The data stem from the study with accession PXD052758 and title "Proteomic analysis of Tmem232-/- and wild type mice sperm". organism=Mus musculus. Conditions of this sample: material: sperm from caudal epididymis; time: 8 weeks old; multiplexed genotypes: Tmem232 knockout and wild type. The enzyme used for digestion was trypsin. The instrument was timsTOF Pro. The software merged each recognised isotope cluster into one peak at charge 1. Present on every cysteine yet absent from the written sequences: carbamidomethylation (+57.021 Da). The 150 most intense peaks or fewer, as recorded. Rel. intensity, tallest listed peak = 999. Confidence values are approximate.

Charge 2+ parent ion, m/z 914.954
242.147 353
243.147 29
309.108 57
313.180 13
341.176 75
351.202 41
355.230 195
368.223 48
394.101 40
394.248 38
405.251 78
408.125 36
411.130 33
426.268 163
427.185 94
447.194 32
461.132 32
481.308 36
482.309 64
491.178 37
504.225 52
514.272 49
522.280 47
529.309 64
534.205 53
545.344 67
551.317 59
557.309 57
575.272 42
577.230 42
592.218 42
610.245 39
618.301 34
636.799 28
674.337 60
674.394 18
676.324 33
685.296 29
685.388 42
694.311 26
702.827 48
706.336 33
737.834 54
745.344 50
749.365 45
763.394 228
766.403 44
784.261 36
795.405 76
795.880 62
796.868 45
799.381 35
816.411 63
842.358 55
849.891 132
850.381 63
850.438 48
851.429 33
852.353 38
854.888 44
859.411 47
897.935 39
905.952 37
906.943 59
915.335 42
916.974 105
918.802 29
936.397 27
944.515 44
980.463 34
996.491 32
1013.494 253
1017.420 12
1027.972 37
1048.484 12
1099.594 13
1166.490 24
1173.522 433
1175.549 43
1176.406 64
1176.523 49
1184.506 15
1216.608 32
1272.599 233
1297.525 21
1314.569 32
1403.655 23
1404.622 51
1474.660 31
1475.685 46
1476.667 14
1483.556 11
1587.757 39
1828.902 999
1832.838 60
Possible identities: {"IQLAMVCYSPDFEKK": "99%"}
Formula: C82H129N19O24S2 | Calculated mass: 1827.8899 Da | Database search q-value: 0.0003 | Species: Mus musculus | Residues the ladder does not order: I1-Q2, P10-D11, F12-K15
Fragment assignments:
- 242.15: b2
- 355.23: b3
- 411.13: int. CYS
- 426.27: b4
- 551.32: y4
- 557.31: b5
- 636.80: y10^2+
- 737.83: y12^2+
- 763.39: y6
- 799.38: b7-NH3
- 816.41: b7
- 849.89: y14-NH3^2+
- 850.44: y7
- 905.95: parent-H2O^2+
- 1013.49: y8
- 1048.48: b9-H2O
- 1173.52: y9
- 1272.60: y10
- 1403.66: y11
- 1474.66: y12
- 1587.76: y13
- 1828.90: parent